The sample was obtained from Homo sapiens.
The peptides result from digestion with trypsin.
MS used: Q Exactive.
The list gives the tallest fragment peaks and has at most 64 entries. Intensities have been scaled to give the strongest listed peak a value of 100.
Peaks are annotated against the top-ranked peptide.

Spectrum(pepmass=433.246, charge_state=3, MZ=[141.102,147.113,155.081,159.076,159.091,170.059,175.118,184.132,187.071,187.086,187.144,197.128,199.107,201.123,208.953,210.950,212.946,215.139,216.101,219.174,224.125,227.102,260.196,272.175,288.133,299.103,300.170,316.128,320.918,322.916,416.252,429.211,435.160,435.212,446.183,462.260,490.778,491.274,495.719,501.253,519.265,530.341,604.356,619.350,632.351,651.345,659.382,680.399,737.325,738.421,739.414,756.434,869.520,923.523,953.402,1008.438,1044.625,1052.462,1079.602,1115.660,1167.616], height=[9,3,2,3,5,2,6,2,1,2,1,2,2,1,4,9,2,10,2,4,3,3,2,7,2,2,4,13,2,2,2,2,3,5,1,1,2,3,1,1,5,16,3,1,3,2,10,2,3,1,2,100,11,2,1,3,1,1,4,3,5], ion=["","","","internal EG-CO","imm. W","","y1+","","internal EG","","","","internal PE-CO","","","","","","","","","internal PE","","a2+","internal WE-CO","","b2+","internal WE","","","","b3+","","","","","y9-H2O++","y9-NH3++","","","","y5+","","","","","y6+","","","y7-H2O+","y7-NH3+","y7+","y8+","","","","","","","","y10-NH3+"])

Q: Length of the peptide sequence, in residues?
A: The peptide has 11 residues.

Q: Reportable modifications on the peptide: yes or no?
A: No modification to report.

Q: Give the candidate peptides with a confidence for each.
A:
1) IWEIPEGGLKR [confident]

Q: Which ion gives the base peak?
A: The annotation at m/z 756.434 is y7+, which stands for the last 7 residues (PEGGLKR), charge 1+.

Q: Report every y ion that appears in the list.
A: y1, y5, y6, y7 and y8.